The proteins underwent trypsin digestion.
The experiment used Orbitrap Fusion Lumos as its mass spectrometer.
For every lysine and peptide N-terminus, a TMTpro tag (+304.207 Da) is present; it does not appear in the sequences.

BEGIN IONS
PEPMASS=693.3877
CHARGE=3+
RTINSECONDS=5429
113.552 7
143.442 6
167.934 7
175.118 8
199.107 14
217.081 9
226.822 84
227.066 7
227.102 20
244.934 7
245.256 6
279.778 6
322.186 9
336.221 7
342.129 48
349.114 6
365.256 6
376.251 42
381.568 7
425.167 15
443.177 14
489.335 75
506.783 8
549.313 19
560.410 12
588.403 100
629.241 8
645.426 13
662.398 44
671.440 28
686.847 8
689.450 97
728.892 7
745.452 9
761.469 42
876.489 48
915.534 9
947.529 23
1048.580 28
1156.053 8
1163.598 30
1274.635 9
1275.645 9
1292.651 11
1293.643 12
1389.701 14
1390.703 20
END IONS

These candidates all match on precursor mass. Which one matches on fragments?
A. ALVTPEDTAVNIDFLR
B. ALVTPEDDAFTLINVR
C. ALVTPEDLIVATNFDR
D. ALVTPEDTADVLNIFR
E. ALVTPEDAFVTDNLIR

D
Count the b and y ions that match: 12 for A, 10 for B, 10 for C, 15 for D and 10 for E.

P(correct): 99%
Fragment ions: 175.118 (y1), 322.186 (y2), 549.313 (y4), 662.398 (y5), 761.469 (y6), 876.489 (y7), 947.529 (y8), 1048.580 (y9), 1163.598 (y10), 1292.651 (y11), 1389.701 (y12), 376.251 (b1), 489.335 (b2), 588.403 (b3), 689.450 (b4), 1274.635 (y11-H2O), 671.440 (b4-H2O), 560.410 (a3), 199.107 (TP internal), 217.081 (DT internal), 227.102 (PE internal), 342.129 (PED internal), 443.177 (TPED internal), 629.241 (PEDTAD internal), 1275.645 (y11-H2O iso1), 1390.703 (y12 iso1)